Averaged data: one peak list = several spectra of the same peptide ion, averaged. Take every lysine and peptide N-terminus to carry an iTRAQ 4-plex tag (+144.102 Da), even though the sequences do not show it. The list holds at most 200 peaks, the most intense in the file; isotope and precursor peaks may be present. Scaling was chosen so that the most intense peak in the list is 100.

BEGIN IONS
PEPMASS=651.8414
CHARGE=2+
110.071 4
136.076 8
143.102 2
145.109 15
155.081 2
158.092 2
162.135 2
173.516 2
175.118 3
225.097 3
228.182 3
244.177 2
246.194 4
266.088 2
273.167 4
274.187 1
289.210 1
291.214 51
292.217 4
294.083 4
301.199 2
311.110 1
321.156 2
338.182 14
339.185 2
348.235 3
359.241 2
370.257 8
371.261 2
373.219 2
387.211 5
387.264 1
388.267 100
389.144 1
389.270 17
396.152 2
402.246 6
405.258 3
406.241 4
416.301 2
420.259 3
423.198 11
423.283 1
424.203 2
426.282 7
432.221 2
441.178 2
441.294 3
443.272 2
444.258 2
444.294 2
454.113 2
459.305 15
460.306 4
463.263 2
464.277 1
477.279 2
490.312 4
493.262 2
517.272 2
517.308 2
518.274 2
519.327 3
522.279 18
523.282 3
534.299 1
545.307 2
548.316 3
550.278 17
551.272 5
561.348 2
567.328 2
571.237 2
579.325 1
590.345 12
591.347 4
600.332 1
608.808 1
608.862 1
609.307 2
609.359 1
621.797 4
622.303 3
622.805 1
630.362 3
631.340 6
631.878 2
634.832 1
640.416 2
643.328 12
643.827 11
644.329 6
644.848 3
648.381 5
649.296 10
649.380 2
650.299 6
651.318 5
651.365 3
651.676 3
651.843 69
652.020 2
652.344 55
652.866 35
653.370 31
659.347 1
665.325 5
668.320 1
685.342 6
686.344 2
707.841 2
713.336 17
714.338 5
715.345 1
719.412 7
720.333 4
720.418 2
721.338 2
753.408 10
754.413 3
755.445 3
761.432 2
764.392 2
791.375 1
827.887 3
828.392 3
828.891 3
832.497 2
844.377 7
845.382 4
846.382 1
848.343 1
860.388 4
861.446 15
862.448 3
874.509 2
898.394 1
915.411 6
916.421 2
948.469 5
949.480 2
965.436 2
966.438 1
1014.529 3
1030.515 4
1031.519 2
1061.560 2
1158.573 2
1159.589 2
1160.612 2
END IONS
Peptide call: QNYYMAPK
Estimated confidence: confident
Molecular formula: C54[13C]6H91N13[15N]2O15S
Intensity explained: 58%
Stretches of unproven order: none
Annotation: y1 291.214 | y2 388.267 | y3 459.305 | y4 590.345 | y5 753.408 | y7 1030.515 | b1 273.167 | b2 387.211 | b3 550.278 | b4 713.336 | b5 844.377 | b6 915.411 | y1-NH3 274.187 | y2-H2O 370.257 | y3-H2O 441.294 | b6-NH3 898.394 | a3 522.279 | a4 685.342 | parent-NH3^2 643.328 | parent^2 651.843 | internal NYY 441.178 | Imm-Y 136.076 | tag ion 145.109 | y1 13C 292.217 | y2-H2O 13C 371.261 | y2 13C 389.270 | y3 13C 460.306 | a3 13C 523.282 | b3 13C 551.272 | y4 13C 591.347 | parent-NH3^2 13C 643.827 | parent-NH3^2 13C2 644.329 | parent^2 13C 652.344 | a4 13C 686.344 | b4 13C 714.338 | b4 13C2 715.345 | y5 13C 754.413 | b5 13C 845.382 | b5 13C2 846.382 | b6 13C 916.421 | y7 13C 1031.519

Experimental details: The sample derives from Plasmodium falciparum. Acquired with HCD fragmentation.